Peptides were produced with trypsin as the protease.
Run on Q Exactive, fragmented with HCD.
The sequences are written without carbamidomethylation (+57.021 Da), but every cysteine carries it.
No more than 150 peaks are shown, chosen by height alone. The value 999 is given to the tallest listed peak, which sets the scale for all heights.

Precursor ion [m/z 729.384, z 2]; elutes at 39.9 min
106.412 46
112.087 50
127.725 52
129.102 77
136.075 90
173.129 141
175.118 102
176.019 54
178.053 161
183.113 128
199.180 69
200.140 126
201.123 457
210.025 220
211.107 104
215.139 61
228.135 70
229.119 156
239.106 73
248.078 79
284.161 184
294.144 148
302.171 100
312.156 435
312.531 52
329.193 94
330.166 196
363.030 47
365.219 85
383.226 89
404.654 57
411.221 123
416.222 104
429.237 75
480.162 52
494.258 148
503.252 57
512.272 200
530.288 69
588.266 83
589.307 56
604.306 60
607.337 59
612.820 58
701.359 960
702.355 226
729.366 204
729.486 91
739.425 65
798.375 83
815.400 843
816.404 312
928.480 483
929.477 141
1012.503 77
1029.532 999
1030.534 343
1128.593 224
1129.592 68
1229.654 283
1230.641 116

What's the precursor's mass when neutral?
M = (m/z − 1.00728) × 2 = 1456.753 Da.

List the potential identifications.
- EVTVTINPTSSPGR (near certain)

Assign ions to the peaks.
112.087 imm R-NH3 | 175.118 y1 | 200.140 int(IN-CO) | 201.123 a2 | 211.107 b2-H2O | 215.139 int(TI) | 228.135 int(IN) | 229.119 b2 | 302.171 a3 | 312.156 b3-H2O | 329.193 y3 | 330.166 b3 | 411.221 b4-H2O | 416.222 y4 | 429.237 b4 | 503.252 y5 | 512.272 b5-H2O | 530.288 b5 | 604.306 y6 | 701.359 y7 | 798.375 y8-NH3 | 815.400 y8 | 816.404 y8 M+1 | 928.480 y9 | 929.477 y9 M+1 | 1012.503 y10-NH3 | 1029.532 y10 | 1030.534 y10 M+1 | 1128.593 y11 | 1129.592 y11 M+1 | 1229.654 y12

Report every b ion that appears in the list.
b2, b3, b4 and b5.